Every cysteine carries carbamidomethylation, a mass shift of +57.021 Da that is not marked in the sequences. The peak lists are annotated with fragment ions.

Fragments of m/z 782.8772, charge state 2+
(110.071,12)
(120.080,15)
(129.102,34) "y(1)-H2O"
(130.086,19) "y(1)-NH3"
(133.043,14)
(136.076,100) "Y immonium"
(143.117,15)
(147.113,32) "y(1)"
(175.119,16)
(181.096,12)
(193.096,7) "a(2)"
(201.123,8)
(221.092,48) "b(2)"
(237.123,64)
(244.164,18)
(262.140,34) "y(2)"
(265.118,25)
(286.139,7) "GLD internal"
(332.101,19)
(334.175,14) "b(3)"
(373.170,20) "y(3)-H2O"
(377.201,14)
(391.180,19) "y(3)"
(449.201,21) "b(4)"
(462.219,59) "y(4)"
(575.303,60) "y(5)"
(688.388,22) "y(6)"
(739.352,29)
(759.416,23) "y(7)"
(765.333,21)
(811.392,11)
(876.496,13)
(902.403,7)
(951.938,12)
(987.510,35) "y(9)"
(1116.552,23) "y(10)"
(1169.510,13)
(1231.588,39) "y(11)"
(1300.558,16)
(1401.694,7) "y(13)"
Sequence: YGLDENNAILAEDK
Est. probability: 0.99
Modified residues: none; Precursor mass error: -1.2 ppm; Explained intensity: 64%; Bonds covered: 12 of 13; Protein: Adenosine kinase (NEMVEDRAFT_v1g163941, A7RXR7); Species: Nematostella vectensis; Observed mass: 1563.740 Da

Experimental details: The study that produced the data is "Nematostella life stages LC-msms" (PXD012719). The sample under study is from Nematostella vectensis. The digesting enzyme was trypsin. The instrument in this experiment was Q Exactive; ions were fragmented by HCD.